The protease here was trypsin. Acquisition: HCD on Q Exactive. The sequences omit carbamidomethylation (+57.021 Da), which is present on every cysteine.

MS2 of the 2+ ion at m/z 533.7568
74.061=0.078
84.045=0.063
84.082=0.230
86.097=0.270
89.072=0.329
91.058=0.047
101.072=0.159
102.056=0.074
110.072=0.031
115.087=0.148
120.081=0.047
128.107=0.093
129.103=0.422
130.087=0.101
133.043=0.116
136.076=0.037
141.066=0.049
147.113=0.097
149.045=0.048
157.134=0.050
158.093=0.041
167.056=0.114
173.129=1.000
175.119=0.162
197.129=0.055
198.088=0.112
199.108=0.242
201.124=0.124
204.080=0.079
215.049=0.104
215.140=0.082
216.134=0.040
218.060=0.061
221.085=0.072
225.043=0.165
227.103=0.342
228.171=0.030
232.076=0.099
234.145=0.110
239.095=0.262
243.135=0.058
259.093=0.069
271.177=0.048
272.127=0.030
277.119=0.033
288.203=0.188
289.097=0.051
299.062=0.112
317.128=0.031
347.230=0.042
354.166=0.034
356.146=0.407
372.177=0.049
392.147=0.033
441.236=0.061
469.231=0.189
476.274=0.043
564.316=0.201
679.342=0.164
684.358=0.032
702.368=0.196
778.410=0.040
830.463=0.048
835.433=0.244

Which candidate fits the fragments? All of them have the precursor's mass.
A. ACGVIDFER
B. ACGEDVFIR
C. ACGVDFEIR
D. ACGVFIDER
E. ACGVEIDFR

C

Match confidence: 99%
What each peak is:
mz,ion
84.045,Imm-E-H2O
86.097,Imm-L/I
102.056,Imm-E
120.081,Imm-F
133.043,Imm-C(cam)
158.093,y1-NH3
175.119,y1
204.080,a2
232.076,b2
271.177,y2-NH3
288.203,y2
289.097,b3
564.316,y4
679.342,y5
778.410,y6
835.433,y7